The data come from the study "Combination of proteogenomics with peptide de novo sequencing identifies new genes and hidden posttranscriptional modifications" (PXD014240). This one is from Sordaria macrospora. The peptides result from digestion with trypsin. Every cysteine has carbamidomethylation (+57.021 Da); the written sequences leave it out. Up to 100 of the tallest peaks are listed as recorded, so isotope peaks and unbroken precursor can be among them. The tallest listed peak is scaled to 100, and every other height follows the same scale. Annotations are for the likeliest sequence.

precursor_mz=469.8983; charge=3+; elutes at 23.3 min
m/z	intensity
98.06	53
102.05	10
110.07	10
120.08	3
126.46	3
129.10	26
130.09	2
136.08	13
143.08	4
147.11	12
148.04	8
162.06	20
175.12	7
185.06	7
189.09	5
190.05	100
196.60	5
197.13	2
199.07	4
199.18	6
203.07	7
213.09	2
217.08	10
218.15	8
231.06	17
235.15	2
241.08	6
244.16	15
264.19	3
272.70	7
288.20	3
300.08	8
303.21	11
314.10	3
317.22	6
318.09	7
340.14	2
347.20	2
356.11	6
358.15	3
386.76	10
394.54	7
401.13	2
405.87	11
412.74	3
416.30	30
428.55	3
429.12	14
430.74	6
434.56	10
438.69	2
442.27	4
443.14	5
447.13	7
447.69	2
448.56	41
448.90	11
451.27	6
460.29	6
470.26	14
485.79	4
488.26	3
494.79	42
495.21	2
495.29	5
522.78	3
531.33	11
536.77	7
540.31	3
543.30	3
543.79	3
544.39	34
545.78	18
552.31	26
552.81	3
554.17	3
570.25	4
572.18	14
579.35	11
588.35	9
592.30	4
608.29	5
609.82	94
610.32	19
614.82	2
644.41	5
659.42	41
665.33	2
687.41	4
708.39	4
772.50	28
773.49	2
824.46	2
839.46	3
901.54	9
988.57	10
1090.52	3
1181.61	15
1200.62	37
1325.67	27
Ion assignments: b1 at 190.05 | y10^2+ at 609.82 | y8^2+ at 494.79 | precursor-CH4SO^3+ at 448.56 | y5 at 659.42 | y10-H2O at 1200.62 | y4 at 544.39 | y3 at 416.30 | y6 at 772.50 | y9^2+ at 552.31 | y1-H2O at 129.10 | a1 at 162.06 | y10^2+ 13C at 610.32 | int(DD) at 231.06 | b5-CH4SO at 572.18 | y1 at 147.11 | precursor-CH4SO^3+ 13C at 448.90 | y2 at 303.21 | imm E at 102.05 | y6^2+ at 386.76 | y8 at 988.57 | int(SE) at 217.08 | y7 at 901.54 | int(DDS-H2O) at 300.08 | int(DS-H2O) at 185.06 | int(DDS) at 318.09 | y4^2+ at 272.70 | int(DDSE) at 447.13 | int(DS) at 203.07 | b3-CH4SO at 356.11 | y7^2+ at 451.27 | b2-CH4SO at 241.08 | b4-CH4SO at 443.14 | y8^2+ 13C at 495.29 | int(SE-CO) at 189.09 | y7-H2O^2+ at 442.27 | y8-H2O^2+ at 485.79 | int(SE-H2O) at 199.07 | y4-NH3^2+ at 264.19 | y9-H2O^2+ at 543.30 | y9-NH3^2+ at 543.79 | y9^2+ 13C at 552.81 | y1-NH3 at 130.09
Top hit: [Acetyl]-M[Oxidation]DDSELDKIRK 99%
PTMs: acetylation on the N-terminus and oxidation on M1
Calculated monoisotopic mass: 1406.6711 Da
Precursor mass error: +1.4 ppm
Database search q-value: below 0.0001
Protein: Uncharacterized protein (SMACR_09066, A0A8S9A332)
Residues: 1-11
Protein's organism: Sordaria macrospora
Order not shown by the fragments: none